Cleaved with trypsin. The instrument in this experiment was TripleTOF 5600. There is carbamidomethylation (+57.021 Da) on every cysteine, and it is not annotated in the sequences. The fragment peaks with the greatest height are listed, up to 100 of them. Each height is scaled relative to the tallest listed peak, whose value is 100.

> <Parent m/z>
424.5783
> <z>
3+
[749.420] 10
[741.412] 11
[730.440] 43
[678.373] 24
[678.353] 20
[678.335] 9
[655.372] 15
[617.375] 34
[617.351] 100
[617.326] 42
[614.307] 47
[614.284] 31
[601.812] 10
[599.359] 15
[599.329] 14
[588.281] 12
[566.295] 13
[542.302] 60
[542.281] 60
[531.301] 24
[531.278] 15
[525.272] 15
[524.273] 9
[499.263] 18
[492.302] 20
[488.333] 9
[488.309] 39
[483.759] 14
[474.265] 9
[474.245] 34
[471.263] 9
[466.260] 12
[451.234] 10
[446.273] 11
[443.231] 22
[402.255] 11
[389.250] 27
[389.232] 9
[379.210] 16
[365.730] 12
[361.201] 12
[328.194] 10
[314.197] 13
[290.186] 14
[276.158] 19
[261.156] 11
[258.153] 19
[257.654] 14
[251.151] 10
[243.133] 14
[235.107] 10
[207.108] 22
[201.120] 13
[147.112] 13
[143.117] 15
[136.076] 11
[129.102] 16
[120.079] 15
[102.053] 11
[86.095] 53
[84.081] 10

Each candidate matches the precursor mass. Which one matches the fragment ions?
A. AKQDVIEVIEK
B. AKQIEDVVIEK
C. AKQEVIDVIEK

The answer is AKQDVIEVIEK, option A. The b and y ion matches total 10 for A, 5 for B and 5 for C.

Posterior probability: 0.99
Ions assigned:
- 84.081: immonium K-NH3
- 86.095: immonium L/I
- 129.102: y1-H2O
- 147.112: y1
- 276.158: y2
- 328.194: b3
- 389.232: y3
- 443.231: b4
- 488.309: y4
- 524.273: b5-H2O
- 525.272: b5-NH3
- 542.302: b5
- 599.329: y5-H2O
- 617.351: y5
- 655.372: b6
- 730.440: y6